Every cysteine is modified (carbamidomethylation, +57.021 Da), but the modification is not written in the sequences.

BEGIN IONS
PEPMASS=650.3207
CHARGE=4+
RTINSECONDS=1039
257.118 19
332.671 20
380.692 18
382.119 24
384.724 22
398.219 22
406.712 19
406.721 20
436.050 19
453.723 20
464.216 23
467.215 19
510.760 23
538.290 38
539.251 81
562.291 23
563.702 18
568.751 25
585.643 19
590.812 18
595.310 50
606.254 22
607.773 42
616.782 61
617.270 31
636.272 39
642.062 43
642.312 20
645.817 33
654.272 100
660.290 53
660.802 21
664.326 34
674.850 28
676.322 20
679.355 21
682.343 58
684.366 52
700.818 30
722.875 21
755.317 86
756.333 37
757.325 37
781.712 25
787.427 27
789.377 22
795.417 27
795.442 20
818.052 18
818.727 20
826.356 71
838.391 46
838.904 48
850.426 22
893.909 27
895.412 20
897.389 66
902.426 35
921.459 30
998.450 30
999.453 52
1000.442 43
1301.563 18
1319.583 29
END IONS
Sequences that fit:
1. KESIHSIQGSIVSPHTAATN[Deamidated]GGYSR [0.99]
Modifications: deamidation on N20 | Monoisotopic mass: 2597.2834 Da | Error: -11.4 ppm | Share of listed intensity explained: 54% | Bond coverage: 13 of 24 | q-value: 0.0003 | Order not fixed by the main ion series: K1-H5, G9-I11, P14-H15, G21-R25
Peak assignments:
539.251 y5
654.272 y6
755.317 y7
826.356 y8
897.389 y9
998.450 y10
616.782 y12(2+)
1319.583 y13
660.290 y13(2+)
838.391 y17(2+)
902.426 y18(2+)
595.310 b5
682.343 b6
795.442 b7
398.219 b7(2+)
590.812 b11(2+)
464.216 y4-H2O
636.272 y6-H2O
607.773 y12-H2O(2+)
1301.563 y13-H2O
700.818 y14-H2O(2+)
893.909 y18-NH3(2+)
664.326 b6-H2O
332.671 b6-H2O(2+)
453.723 b8-NH3(2+)
674.850 b13-H2O(2+)
645.817 prec-H2O(4+)

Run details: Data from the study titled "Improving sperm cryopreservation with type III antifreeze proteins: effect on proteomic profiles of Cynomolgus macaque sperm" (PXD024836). Sample conditions: organism: Macaca fascicularis; material: sperm. Digestion: trypsin. The peptides were measured on timsTOF Pro.